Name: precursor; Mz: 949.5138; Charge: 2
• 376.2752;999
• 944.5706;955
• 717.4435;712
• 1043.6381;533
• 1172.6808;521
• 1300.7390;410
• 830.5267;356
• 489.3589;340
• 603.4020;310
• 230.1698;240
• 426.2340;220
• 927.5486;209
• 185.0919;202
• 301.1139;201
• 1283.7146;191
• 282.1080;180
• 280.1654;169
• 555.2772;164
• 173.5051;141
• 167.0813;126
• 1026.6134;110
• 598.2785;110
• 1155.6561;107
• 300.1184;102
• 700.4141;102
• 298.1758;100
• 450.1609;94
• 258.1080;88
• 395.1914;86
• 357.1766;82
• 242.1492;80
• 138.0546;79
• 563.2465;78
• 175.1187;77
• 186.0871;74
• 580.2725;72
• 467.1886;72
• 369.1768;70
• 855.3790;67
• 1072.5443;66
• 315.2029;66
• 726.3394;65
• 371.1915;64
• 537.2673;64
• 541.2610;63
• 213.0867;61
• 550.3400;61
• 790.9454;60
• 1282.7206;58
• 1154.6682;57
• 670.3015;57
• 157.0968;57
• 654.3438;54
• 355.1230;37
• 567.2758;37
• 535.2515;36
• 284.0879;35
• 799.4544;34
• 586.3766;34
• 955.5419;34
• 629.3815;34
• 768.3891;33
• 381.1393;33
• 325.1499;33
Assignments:
376.2752	y1
489.3589	y2
603.4020	y3
717.4435	y4
830.5267	y5
944.5706	y6
1043.6381	y7
1172.6808	y8
1300.7390	y9
799.4544	y12(2+)
186.0871	b2
301.1139	b3
598.2785	b6
726.3394	b7
855.3790	b8
586.3766	y3-NH3
700.4141	y4-NH3
927.5486	y6-NH3
1026.6134	y7-NH3
1154.6682	y8-H2O
1155.6561	y8-NH3
1282.7206	y9-H2O
1283.7146	y9-NH3
790.9454	y12-NH3(2+)
284.0879	b3-NH3
381.1393	b4-NH3
467.1886	b5-H2O
580.2725	b6-H2O
157.0968	internal PS-CO
167.0813	internal PS-H2O
185.0919	internal PS
213.0867	internal DP
242.1492	internal LQ
258.1080	internal QE
280.1654	internal PSL-H2O
282.1080	internal DPS-H2O
298.1758	internal PSL
300.1184	internal DPS
357.1766	internal QEV
371.1915	internal LQE
426.2340	internal PSLQ
555.2772	internal PSLQE
654.3438	internal PSLQEV
230.1698	cleaved tag
Candidates, best first:
1) ANDPSLQEVNLNNIK(tmt) (0.99)
PTMs: a TMT 6/10/11-plex tag on K15 | Calculated monoisotopic mass: 1897.0108 Da | Error: +1.2 ppm | Intensity explained: 88% | Backbone bonds with an ion: 11 of 14 | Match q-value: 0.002 | Protein: Tropomodulin-2 (TMOD2, Q9NZR1) | Organism: Homo sapiens | Neutral mass: 1897.013 Da | Stretches of unproven order: A1-N2, P4-L6

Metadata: Source species: Homo sapiens. Peptides were generated by digestion with trypsin. Precursors were fragmented using HCD; instrument: LTQ Orbitrap.